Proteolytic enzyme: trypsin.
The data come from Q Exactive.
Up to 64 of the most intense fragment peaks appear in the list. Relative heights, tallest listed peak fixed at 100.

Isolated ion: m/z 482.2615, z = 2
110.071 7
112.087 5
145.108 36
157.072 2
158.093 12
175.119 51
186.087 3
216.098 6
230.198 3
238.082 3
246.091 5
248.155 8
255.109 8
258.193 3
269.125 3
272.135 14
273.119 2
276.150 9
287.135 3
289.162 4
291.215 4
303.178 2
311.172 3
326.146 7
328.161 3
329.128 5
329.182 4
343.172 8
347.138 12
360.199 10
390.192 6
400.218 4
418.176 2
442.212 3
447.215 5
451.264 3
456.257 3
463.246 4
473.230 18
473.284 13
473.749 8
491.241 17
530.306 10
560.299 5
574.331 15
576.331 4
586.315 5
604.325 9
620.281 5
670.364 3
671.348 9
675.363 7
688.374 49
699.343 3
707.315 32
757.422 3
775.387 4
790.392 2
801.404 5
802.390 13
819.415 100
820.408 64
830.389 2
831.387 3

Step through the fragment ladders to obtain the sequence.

Charge 2+ and m/z 482.2615 put the neutral mass of the precursor at 962.508 Da.

Stepping through the y ions from the C-terminus, beginning from water plus a proton (19.018):
y1 175.119: +156.101 = R
y2 289.162: +114.043 = N
y3 360.199: +71.037 = A
y4 473.284: +113.085 = L/I
y5 574.331: +101.047 = T
y6 688.374: +114.043 = N
Last y -> MH+ (whole peptide): 275.14 = M with the terminal +144.10

We read the b series from the N-terminus, starting from a proton (1.007):
b1 276.150: +275.143 = M with the terminal +144.10
b2 390.192: +114.042 = N
b3 491.241: +101.049 = T
b4 604.325: +113.084 = L/I
b5 675.363: +71.038 = A
Final b -> MH+ less water: 270.14 = maybe N + R; order not shown

The matching sequence is (itraq4)-MNTLANR, which has a calculated mass of 962.509 Da. Telling L from I takes more than these masses.

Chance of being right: 99%
Assignments:
m/z 175.119: y1+
m/z 688.374: y6+
m/z 145.108: whole tag
m/z 473.230: b3-H2O+
m/z 491.241: b3+
m/z 574.331: y5+
m/z 272.135: y2-NH3+
m/z 473.284: y4+
m/z 158.093: y1-NH3+
m/z 360.199: y3+
m/z 671.348: y6-NH3+
m/z 604.325: b4+
m/z 276.150: b1+
m/z 343.172: y3-NH3+
m/z 248.155: a1+
m/z 473.749: precursor-NH3++
m/z 675.363: b5+
m/z 390.192: b2+
m/z 216.098: int(NT)
m/z 112.087: Imm-R-NH3
m/z 586.315: b4-H2O+
m/z 463.246: a3+
m/z 289.162: y2+
m/z 576.331: a4+
m/z 329.182: int(NTL)
m/z 400.218: int(NTLA)
m/z 456.257: y4-NH3+
m/z 670.364: y6-H2O+
m/z 186.087: int(AN)
m/z 311.172: int(NTL-H2O)